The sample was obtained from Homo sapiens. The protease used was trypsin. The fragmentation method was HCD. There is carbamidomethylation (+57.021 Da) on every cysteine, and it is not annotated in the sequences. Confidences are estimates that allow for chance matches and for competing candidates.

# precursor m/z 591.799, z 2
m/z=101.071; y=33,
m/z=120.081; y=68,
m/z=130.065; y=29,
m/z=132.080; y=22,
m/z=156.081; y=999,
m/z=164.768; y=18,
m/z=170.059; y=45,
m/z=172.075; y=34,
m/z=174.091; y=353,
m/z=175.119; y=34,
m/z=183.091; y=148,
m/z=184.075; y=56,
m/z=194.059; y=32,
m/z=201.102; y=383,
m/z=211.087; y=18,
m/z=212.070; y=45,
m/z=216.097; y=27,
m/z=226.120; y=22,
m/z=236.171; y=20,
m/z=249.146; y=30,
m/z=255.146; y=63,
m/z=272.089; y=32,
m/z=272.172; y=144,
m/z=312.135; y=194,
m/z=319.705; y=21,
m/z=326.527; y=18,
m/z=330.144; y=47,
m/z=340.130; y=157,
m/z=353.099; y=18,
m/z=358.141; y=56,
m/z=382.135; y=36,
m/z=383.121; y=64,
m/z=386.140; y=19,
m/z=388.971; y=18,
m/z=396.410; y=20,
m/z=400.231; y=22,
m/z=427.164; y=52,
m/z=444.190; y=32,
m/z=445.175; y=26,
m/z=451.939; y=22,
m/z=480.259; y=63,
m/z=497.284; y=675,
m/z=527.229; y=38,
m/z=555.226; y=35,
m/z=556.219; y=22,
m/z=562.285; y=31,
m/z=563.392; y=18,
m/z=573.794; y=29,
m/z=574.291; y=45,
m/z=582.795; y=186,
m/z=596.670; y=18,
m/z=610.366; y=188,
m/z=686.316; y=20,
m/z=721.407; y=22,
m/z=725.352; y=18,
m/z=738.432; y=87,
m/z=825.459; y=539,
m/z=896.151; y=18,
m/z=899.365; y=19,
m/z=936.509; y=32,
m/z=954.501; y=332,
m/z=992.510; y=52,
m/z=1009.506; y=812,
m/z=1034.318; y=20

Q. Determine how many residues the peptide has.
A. Peptide length = 9 residues.

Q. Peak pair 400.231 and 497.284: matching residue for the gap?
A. The gap comes to 97.053. The residue that fits is proline (P), residue mass 97.053.

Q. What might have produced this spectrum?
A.
* [Acetyl]-WESQLPQPR (0.99)

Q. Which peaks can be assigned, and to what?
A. 175.119: y1, 272.172: y2, 400.231: y3, 497.284: y4, 249.146: y4^2, 610.366: y5, 738.432: y6, 825.459: y7, 954.501: y8, 358.141: b2, 445.175: b3, 686.316: b5, 255.146: y2-NH3, 480.259: y4-NH3, 721.407: y6-NH3, 340.130: b2-H2O, 427.164: b3-H2O, 555.226: b4-H2O, 201.102: a1, 330.144: a2, 582.795: precursor-H2O^2, 216.097: internal SQ, 226.120: internal PQ, 101.071: Imm-Q

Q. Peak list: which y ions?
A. y1, y2, y3, y4, y5, y6, y7 and y8.

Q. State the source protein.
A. Thyroglobulin (TG, P01266), residues 1271 to 1279.

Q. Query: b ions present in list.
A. b2, b3 and b5.